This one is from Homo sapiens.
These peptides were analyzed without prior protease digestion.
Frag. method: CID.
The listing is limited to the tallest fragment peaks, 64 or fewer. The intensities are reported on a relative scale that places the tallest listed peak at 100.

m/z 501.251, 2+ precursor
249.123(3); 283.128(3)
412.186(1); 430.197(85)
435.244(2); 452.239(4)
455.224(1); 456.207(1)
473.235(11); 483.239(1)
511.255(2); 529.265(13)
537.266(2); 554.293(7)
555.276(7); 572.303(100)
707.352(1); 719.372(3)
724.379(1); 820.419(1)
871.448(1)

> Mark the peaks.
int. FT	249.12
y2	283.13
y3-H2O	412.19
y3	430.20
b5-H2O	455.22
b5-NH3	456.21
b5	473.24
y4-H2O	511.26
y4	529.27
b6-H2O	554.29
b6-NH3	555.28
b6	572.30
b7	719.37
b8	820.42

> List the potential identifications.
1. GTSNLVFTY [almost certain]

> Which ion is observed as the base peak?
The peak at m/z 572.303 is the ion b6, which here means the first 6 residues (GTSNLV), charge 1+.

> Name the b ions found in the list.
b5, b6, b7 and b8.

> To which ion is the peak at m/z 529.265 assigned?
m/z 529.265 is due to y4, that is, the last 4 residues (VFTY), charge 1+.